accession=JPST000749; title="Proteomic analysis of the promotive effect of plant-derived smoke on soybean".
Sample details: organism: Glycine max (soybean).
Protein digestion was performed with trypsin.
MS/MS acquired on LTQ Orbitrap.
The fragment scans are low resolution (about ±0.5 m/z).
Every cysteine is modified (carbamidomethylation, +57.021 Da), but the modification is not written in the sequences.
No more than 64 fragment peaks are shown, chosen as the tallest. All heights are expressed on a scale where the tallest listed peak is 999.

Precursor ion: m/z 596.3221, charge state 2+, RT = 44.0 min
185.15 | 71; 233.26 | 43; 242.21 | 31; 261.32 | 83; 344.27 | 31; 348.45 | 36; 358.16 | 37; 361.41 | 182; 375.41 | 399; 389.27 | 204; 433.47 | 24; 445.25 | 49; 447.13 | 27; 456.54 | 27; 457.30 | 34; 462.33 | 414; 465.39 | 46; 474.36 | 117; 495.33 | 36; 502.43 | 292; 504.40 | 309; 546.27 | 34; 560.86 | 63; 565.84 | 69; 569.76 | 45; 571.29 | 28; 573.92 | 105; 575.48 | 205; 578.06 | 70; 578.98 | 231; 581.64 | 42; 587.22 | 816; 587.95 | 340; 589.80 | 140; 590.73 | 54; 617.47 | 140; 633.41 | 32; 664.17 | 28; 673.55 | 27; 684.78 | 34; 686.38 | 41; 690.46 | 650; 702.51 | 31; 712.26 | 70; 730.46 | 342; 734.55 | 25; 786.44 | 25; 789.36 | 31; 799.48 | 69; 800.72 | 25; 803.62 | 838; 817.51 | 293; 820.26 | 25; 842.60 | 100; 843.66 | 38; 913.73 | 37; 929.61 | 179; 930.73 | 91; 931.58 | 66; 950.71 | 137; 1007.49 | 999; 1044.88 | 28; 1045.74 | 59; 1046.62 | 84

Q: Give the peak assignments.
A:
b(2) 185.15
b(3) 242.21
y(2) 261.32
a(4) 361.41
y(3) 375.41
b(4) 389.27
y(4)-NH3 445.25
y(4) 462.33
a(5) 474.36
b(5) 502.43
y(9)^2+ 504.40
y(5) 575.48
precursor-H2O^2+ 587.22
b(6) 617.47
y(6) 690.46
a(7) 702.51
b(7) 730.46
y(7)-NH3 786.44
b(8)-H2O 799.48
y(7) 803.62
b(8) 817.51
b(9)-H2O 913.73
y(8) 950.71
y(9) 1007.49
b(10) 1045.74

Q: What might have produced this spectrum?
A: ALGFLDLSNNK
Match probability: 99%
Close rivals: none

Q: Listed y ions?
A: y2, y3, y4, y5, y6, y7, y8 and y9.

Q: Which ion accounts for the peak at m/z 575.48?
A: m/z 575.48 is due to y(5), that is, the last 5 residues (LSNNK), charge 1+.

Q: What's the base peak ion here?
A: The peak at m/z 1007.49 is assigned to y(9), which represents the last 9 residues (GFLDLSNNK), charge 1+.